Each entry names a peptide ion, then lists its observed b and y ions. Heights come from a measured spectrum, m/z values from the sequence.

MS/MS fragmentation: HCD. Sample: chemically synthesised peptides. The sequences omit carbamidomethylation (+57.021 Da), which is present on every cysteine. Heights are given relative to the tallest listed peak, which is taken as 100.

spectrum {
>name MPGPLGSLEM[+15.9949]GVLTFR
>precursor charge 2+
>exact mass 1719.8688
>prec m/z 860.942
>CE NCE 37
idx	m/z (Th)	Intensity	Annotation
1	175.119	55	y1
2	229.101	26	b2
3	286.122	53	b3
4	322.187	39	y2
5	383.175	5	b4
6	423.235	47	y3
7	496.259	8	b5
8	536.319	58	y4
9	553.280	8	b6
10	635.388	11	y5
11	692.409	82	y6
12	718.384	34	y13++
13	795.421	24	y15++
14	839.444	26	y7
15	968.487	32	y8
16	1081.571	29	y9
17	1168.603	32	y10
18	1225.625	100	y11
19	1338.709	11	y12
20	1492.783	26	y14
}

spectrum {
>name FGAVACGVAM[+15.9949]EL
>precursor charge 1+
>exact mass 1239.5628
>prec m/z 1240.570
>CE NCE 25
idx	m/z (Th)	Intensity	Annotation
1	276.134	5	b3
2	375.203	4	b4
3	408.180	16	y3
4	446.240	9	b5
5	479.217	18	y4
6	578.285	12	y5
7	606.270	22	b6
8	635.307	31	y6
9	663.292	35	b7
10	762.360	100	b8
11	795.338	71	y7
12	833.397	64	b9
13	866.375	63	y8
14	965.443	9	y9
15	980.433	44	b10
16	1036.480	7	y10
17	1109.475	57	b11
}

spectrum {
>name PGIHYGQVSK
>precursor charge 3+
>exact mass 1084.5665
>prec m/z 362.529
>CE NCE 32
idx	m/z (Th)	Intensity	Annotation
1	147.113	55	y1
2	155.081	33	b2
3	203.116	21	b4++
4	234.145	100	y2
5	268.166	14	b3
6	284.648	7	b5++
7	313.158	16	b6++
8	333.213	35	y3
9	341.182	1	y6++
10	377.188	20	b7++
11	405.224	69	b4
12	409.711	51	y7++
13	461.272	7	y4
14	494.764	8	y9++
15	518.293	67	y5
16	568.288	11	b5
17	625.309	19	b6
18	681.357	49	y6
19	753.368	30	b7
20	818.416	11	y7
21	852.436	1	b8
}

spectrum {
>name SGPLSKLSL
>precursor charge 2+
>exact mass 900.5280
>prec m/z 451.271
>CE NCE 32
idx	m/z (Th)	Intensity	Annotation
1	132.102	52	y1
2	145.061	18	b2
3	219.134	40	y2
4	242.114	30	b3
5	355.198	11	b4
6	379.245	100	y7++
7	407.755	4	y8++
8	442.230	9	b5
9	460.313	16	y4
10	547.345	82	y5
11	570.325	5	b6
12	660.429	50	y6
13	683.409	25	b7
14	757.482	15	y7
15	770.441	14	b8
}

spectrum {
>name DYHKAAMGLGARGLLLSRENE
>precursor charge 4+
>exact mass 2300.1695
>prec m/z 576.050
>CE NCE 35
idx	m/z (Th)	Intensity	Annotation
1	148.060	14	y1
2	262.103	1	y2
3	279.098	3	b2
4	308.148	2	b5++
5	343.666	6	b6++
6	374.185	2	y6++
7	409.187	4	b7++
8	416.156	15	b3
9	437.697	2	b8++
10	443.556	1	b13+++
11	481.250	3	b14+++
12	494.239	2	b9++
13	539.291	2	y15+++
14	544.251	6	b4
15	547.247	2	y4
16	593.831	3	y10++
17	615.289	9	b5
18	629.349	11	y11++
19	634.279	26	y5
20	657.860	94	y12++
21	664.830	2	b13++
22	675.034	19	y19+++
23	680.698	2	b19+++
24	686.326	10	b6
25	714.402	26	y13++
26	718.713	2	b20+++
27	721.372	11	b14++
28	742.913	100	y14++
29	747.363	15	y6
30	777.914	8	b15++
31	808.433	14	y15++
32	817.366	2	b7
33	843.951	6	y16++
34	860.447	3	y7
35	874.388	4	b8
36	879.470	12	y17++
37	943.517	4	y18++
38	1030.553	1	y9
}

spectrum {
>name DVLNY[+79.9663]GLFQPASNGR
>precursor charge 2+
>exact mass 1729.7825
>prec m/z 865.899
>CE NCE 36
idx	m/z (Th)	Intensity	Annotation
1	175.119	5	y1
2	215.103	14	b2
3	232.140	2	y2
4	328.187	5	b3
5	346.183	3	y3
6	433.215	8	y4
7	601.305	100	y6
8	729.364	21	y7
9	855.365	3	b7
10	876.432	26	y8
11	989.516	9	y9
12	1046.538	24	y10
13	1289.567	3	y11
}